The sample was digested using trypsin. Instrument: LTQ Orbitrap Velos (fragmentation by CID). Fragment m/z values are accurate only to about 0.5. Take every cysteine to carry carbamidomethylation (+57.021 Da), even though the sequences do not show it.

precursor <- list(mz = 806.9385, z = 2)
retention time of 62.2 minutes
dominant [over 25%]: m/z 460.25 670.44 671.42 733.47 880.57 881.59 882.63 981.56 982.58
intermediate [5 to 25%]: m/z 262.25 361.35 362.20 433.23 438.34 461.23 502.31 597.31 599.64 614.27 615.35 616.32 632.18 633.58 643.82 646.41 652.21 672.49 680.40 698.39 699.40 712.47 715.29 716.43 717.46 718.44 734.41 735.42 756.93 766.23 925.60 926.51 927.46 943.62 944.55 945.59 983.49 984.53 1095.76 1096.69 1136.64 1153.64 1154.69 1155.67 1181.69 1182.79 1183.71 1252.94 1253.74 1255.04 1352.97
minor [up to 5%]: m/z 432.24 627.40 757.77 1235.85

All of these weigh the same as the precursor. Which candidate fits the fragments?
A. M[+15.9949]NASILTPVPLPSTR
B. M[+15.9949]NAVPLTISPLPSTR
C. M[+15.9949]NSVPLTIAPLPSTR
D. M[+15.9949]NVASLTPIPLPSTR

D
The b and y ion matches total 8 for A, 9 for B, 6 for C and 13 for D.

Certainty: secure
Peak labels: 460.25 (y4) | 670.44 (y6) | 880.57 (y8) | 981.56 (y9) | 1181.69 (y11) | 1252.94 (y12) | 262.25 (b2) | 361.35 (b3) | 432.24 (b4) | 632.18 (b6) | 733.47 (b7) | 943.62 (b9) | 1153.64 (b11) | 1235.85 (y12-NH3) | 502.31 (b5-NH3) | 614.27 (b6-H2O) | 615.35 (b6-NH3) | 715.29 (b7-H2O) | 716.43 (b7-NH3) | 925.60 (b9-H2O) | 926.51 (b9-NH3) | 1136.64 (b11-NH3) | 616.32 (b6-NH3 isotope) | 927.46 (b9-NH3 isotope)